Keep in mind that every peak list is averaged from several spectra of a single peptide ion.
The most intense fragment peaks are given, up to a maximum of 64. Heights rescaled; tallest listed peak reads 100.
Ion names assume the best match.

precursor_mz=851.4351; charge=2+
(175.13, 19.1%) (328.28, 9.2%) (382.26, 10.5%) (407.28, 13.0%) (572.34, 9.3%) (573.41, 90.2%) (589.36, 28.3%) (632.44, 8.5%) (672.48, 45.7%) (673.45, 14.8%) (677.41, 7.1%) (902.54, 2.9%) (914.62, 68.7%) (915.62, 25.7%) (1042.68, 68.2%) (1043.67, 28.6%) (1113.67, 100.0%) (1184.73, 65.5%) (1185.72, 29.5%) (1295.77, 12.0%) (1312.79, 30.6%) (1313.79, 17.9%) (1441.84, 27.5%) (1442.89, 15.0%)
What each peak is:
y1	175.13
y3-17	328.28
b5-17	572.34
y5	573.41
b5	589.36
a6	632.44
y6	672.48
y6 isotope	673.45
y8	914.62
y8 isotope	915.62
y9	1042.68
y9 isotope	1043.67
y10	1113.67
y11	1184.73
y11 isotope	1185.72
y12-17	1295.77
y12	1312.79
y12 isotope	1313.79
y13	1441.84
y13 isotope	1442.89
Ranking:
1. PYEQAAQIEVPMVAR, probability 99%
Chemical formula: C75H120N20O23S
Theoretical neutral mass: 1700.8556 Da
Explained intensity: 96%
Backbone bonds with an ion: 9 of 14
Residues the ladder does not order: P1-Y2, I8-E9, P11-A14

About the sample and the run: The sample derives from Zea mays. Acquired with HCD fragmentation. The fragment scans are low resolution (about ±0.5 m/z).